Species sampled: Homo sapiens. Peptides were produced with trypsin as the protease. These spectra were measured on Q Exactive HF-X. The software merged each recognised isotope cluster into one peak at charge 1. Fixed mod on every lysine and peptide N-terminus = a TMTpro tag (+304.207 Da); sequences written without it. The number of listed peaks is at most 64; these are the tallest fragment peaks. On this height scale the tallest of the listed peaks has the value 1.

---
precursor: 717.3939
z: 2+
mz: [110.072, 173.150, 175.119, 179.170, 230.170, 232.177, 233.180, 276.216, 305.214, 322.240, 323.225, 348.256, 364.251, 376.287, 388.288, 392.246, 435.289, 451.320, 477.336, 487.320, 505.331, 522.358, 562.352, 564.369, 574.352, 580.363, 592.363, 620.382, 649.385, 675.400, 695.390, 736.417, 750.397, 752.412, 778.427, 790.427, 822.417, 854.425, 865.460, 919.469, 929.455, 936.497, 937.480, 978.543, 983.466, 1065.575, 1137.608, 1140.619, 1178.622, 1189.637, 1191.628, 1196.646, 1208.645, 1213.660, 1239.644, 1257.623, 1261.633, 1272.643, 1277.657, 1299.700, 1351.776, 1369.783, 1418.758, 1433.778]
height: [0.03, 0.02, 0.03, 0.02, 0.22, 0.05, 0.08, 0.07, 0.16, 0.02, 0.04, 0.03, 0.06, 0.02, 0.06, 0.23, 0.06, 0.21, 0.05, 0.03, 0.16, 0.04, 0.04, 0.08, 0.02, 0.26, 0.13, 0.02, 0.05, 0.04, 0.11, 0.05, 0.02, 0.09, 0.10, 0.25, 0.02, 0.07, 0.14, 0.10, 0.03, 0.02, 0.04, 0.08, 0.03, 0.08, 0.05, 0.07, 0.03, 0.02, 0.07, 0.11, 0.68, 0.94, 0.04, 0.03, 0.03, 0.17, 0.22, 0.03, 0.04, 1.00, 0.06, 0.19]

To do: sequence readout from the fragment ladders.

In neutral form, the 2+ precursor at m/z 717.3939 has a mass of 1432.773 Da.

y ions in order from the C-terminus, measured from water plus a proton (19.018):
y1 451.320: +432.302 = K(+304.21)
y2 580.363: +129.043 = E
y3 695.390: +115.027 = D
y5 929.455: +234.065 = a gap (could be C + M, or M(+15.99) + S, in either order)
Last y ion to MH+: 504.33 = a gap (could be L/I + S, or T + V, after taking off the terminal +304.21, in either order)

b-ion ladder, read starting at the N-terminus, from a single proton (1.007):
b1 392.246: +391.239 = S with the terminal +304.21
b2 505.331: +113.085 = L/I
b3 592.363: +87.032 = S
b5 854.425: +262.062 = a gap (could be D + M(+15.99), or M + M, in either order)
b6 983.466: +129.041 = E
The whole peptide (MH+ - H2O) lies 432.30 above the last b ion, matching K(+304.21)

From b 592.363, y 695.390 and the neutral mass: 147.03 = M(+15.99)

The peptide in the match is SLSM(ox)DEK, at 1432.773 Da by calculation. Note that the steps do not separate L from I.

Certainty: 0.99
Fragment annotation: 451.320 (y1); 580.363 (y2); 695.390 (y3); 929.455 (y5); 392.246 (b1); 505.331 (b2); 592.363 (b3); 854.425 (b5); 983.466 (b6); 562.352 (y2-H2O); 778.427 (y4-CH4SO); 865.460 (y5-CH4SO); 978.543 (y6-CH4SO); 487.320 (b2-H2O); 574.352 (b3-H2O); 675.400 (b4-CH4SO); 790.427 (b5-CH4SO); 919.469 (b6-CH4SO); 364.251 (a1); 477.336 (a2); 564.369 (a3); 1433.778 (p); 305.214 (whole tag)